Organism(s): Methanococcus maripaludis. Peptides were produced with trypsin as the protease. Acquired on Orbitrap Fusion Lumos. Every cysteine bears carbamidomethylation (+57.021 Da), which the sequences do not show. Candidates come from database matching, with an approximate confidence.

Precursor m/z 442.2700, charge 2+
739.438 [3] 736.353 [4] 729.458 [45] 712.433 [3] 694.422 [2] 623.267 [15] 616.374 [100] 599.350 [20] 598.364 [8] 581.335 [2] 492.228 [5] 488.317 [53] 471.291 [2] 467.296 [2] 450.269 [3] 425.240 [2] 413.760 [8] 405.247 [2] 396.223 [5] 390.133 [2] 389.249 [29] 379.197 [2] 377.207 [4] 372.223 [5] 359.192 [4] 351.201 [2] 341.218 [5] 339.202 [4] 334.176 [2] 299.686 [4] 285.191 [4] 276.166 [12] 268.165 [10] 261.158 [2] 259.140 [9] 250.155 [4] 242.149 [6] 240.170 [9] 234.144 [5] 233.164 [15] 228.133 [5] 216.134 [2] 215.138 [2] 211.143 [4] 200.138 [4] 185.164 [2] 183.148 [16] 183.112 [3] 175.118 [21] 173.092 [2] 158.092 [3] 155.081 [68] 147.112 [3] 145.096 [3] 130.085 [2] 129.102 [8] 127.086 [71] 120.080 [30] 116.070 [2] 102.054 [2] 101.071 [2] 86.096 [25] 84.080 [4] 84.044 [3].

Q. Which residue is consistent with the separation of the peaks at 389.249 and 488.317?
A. The match is valine (V): gap 99.068, residue mass 99.068.

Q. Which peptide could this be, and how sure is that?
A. GPIQVLTR [near certain]

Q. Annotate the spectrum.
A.
84.044	immonium Q-NH3
86.096	immonium L/I
101.071	immonium Q
127.086	a2
155.081	b2
158.092	y1-NH3
175.118	y1
183.148	int(PI-CO)
200.138	int(QV-CO)
211.143	int(PI)
215.138	int(LT)
228.133	int(QV)
240.170	a3
242.149	int(IQ)
250.155	b3-H2O
259.140	y2-NH3
268.165	b3
276.166	y2
299.686	y5-H2O(2+)
339.202	int(PIQ)
341.218	int(IQV)
372.223	y3-NH3
379.197	b4-NH3
389.249	y3
396.223	b4
405.247	y7-NH3(2+)
413.760	y7(2+)
471.291	y4-NH3
488.317	y4
598.364	y5-H2O
599.350	y5-NH3
616.374	y5
712.433	y6-NH3
729.458	y6

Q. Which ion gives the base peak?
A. Identity of m/z 616.374: y5 - the last 5 residues (QVLTR), charge 1+.

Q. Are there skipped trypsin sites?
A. Zero.

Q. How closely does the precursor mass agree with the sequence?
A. The expected m/z is 442.2716, making the error -3.7 ppm.